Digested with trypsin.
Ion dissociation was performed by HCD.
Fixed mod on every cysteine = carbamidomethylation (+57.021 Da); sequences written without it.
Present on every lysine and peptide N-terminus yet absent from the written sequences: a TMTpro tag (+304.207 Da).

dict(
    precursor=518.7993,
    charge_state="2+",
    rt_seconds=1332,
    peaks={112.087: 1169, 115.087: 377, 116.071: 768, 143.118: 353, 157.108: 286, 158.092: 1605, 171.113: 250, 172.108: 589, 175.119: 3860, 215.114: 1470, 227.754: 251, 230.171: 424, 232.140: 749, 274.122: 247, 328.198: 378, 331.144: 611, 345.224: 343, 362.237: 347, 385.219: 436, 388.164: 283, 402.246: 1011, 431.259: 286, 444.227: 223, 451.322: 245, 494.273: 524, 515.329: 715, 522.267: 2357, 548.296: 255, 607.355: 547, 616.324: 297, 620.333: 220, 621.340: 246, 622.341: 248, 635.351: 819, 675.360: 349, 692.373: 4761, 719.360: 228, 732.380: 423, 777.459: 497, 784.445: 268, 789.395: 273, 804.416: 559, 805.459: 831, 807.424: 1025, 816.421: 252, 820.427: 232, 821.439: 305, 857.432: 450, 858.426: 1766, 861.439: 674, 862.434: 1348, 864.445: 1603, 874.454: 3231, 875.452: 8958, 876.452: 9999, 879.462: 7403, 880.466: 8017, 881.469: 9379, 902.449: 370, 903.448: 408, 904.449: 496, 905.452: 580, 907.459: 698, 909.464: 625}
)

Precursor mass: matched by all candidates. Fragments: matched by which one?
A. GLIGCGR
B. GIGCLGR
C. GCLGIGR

C. The number of matched b and y ions is 5 for A, 7 for B and 11 for C.

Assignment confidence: 0.99
Interpreted peaks:
mz,ion
692.373,b4
175.119,y1
522.267,b2
158.092,y1-NH3
215.114,y2-NH3
112.087,R-NH3 immonium
402.246,y4
805.459,b5
635.351,b3
232.140,y2
515.329,y5
331.144,internal-CLG
607.355,a3
494.273,a2
777.459,a5
385.219,y4-NH3
328.198,y3-NH3
675.360,y6
362.237,b1
345.224,y3
157.108,y1-H2O
444.227,internal-CLGI